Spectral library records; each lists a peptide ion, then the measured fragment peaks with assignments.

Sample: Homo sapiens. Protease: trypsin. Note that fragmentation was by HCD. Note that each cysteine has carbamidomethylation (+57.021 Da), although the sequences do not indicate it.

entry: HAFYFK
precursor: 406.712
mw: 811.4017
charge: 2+
peaks:
  110.07: 100  # H immonium
  120.08: 76  # F immonium
  129.10: 50  # y1-H2O
  130.09: 48  # y1-NH3
  130.10: 2
  136.08: 30  # Y immonium
  136.09: 8
  138.07: 5
  147.12: 40  # y1
  147.13: 1
  164.08: 2
  166.06: 1
  175.12: 1
  181.10: 2
  181.11: 31  # a2
  191.12: 6  # internal AF-CO
  192.08: 2
  209.11: 80  # b2
  219.12: 11  # internal AF
  246.13: 1
  276.18: 7  # y2-H2O
  277.16: 1  # y2-NH3
  283.15: 12  # internal FY-CO
  294.19: 38  # y2
  310.17: 2
  311.14: 11  # internal FY
  329.15: 1
  337.16: 3
  338.17: 53  # b3-H2O
  356.18: 54  # b3
  382.18: 14  # internal AFY
  384.17: 2
  448.20: 2
  457.25: 13  # y3
  458.21: 1  # internal FYF
  458.31: 1
  491.25: 21  # a4
  501.23: 4  # b4-H2O
  519.24: 44  # b4
  604.32: 12  # y4
  638.32: 9  # a5
  666.32: 8  # b5
  672.06: 1
  675.36: 27  # y5
  685.33: 2
Est. probability: 0.98

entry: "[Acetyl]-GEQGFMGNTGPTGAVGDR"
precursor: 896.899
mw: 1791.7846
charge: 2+
peaks:
  100.04: 9  # b1
  101.07: 3  # Q immonium
  102.06: 12  # E immonium
  120.08: 8  # F immonium
  129.07: 3  # internal GA
  129.10: 5
  130.05: 7
  130.09: 6
  147.11: 5
  158.09: 6  # y1-NH3
  175.11: 2
  175.12: 32  # y1
  186.09: 5  # internal QG
  216.10: 3  # internal NT
  227.10: 5
  229.08: 25  # b2
  230.08: 3
  240.10: 13  # internal EQ-H2O
  246.11: 12
  258.11: 8  # internal EQ
  273.12: 6  # y2-NH3
  284.12: 7
  290.15: 2  # y2
  298.10: 2
  300.12: 6
  305.16: 3
  318.13: 7
  333.16: 2  # internal QGF
  339.13: 9  # b3-H2O
  343.16: 5  # internal AVGD
  347.17: 33  # y3
  357.14: 25  # b3
  374.24: 5
  384.15: 5
  396.15: 10  # b4-H2O
  397.14: 8  # b4-NH3
  400.23: 16
  414.16: 100  # b4
  446.23: 13  # y4
  517.27: 5  # y5
  533.23: 7  # a5
  561.23: 15  # b5
  574.29: 13  # y6
  643.34: 14
  669.33: 9
  670.32: 5
  768.40: 3
  772.40: 17  # y8
  774.37: 4
  790.37: 6
  829.42: 35  # y9
  930.47: 19  # y10
  1027.48: 2  # y11-NH3
  1044.51: 8  # y11
  1045.50: 5
  1084.51: 9  # y12-NH3
  1085.49: 5
  1101.53: 45  # y12
  1103.52: 6
  1215.53: 3  # y13-NH3
  1232.57: 19  # y13
  1234.56: 3
  1379.63: 5  # y14
  1436.64: 6
Est. probability: 0.99

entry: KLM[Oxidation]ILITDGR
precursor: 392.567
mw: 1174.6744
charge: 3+
peaks:
  115.09: 3
  116.07: 2
  129.10: 5
  149.02: 2
  158.09: 8  # y1-NH3
  172.11: 2
  175.12: 9  # y1
  180.10: 3
  185.17: 1
  187.14: 2  # internal IT-CO
  189.09: 2  # internal TD-CO
  195.12: 2  # b3++
  197.17: 11
  199.18: 2
  205.66: 2
  215.11: 10  # y2-NH3
  215.14: 2  # internal IT
  217.08: 2  # internal TD
  224.18: 1  # b2-H2O
  224.61: 4  # y4++
  231.12: 2
  232.14: 100  # y2
  237.66: 5
  242.19: 3  # b2
  261.13: 17  # internal LM[Oxidation]
  307.21: 3
  325.16: 2
  325.22: 6  # b3-CH4SO
  327.28: 1
  330.14: 4  # y3-NH3
  346.22: 2
  347.17: 29  # y3
  355.27: 2
  359.24: 3
  371.21: 4  # b3-H2O
  372.20: 3  # b3-NH3
  374.21: 17  # internal LM[Oxidation]I
  389.22: 17  # b3
  404.19: 3
  410.31: 3
  430.20: 2  # y4-H2O
  431.19: 3  # y4-NH3
  438.31: 11  # b4-CH4SO
  448.22: 80  # y4
  458.20: 3
  472.32: 2
  474.31: 19  # a4
  484.30: 3  # b4-H2O
  485.28: 4  # b4-NH3
  487.30: 4  # internal LM[Oxidation]IL
  502.31: 56  # b4
  504.31: 3
  523.40: 5
  529.35: 15
  543.29: 10  # y5-H2O
  551.39: 11  # b5-CH4SO
  561.30: 46  # y5
  587.40: 16  # a5
  598.36: 2  # b5-NH3
  615.39: 38  # b5
  642.43: 5
  656.38: 3  # y6-H2O
  674.38: 2  # y6
  728.47: 3  # b6
Est. probability: 0.99